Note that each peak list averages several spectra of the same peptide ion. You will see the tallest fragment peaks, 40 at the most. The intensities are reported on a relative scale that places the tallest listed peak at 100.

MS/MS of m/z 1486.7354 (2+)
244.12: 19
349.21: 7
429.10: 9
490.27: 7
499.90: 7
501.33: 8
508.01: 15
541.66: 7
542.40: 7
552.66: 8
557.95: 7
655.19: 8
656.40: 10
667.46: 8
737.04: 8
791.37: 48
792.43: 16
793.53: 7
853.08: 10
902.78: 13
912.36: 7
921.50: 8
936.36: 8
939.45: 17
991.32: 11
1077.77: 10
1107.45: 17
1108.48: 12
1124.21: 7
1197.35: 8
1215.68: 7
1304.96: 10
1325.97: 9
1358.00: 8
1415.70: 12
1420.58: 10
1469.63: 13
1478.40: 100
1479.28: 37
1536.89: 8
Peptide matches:
1) QTPESFEHPAPSEPQLEIVEANINAPK (prob. 90%)
Chemical formula: C131H202N34O45
Calculated monoisotopic mass: 2971.4563 Da
Annotated peaks: 244.12 (y2) | 429.10 (y4) | 542.40 (y5) | 656.40 (y6) | 791.37 (a7) | 939.45 (b8-NH3) | 1077.77 (y20^2+) | 1107.45 (b10-NH3) | 1108.48 (b10-NH3 isotope) | 1124.21 (b10) | 1197.35 (y11) | 1215.68 (y22^2+) | 1420.58 (b13-NH3 or y13-H2O)

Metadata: The sample under study is from Zea mays. Precursor fragmentation: HCD. Fragment tolerance: 0.5 m/z.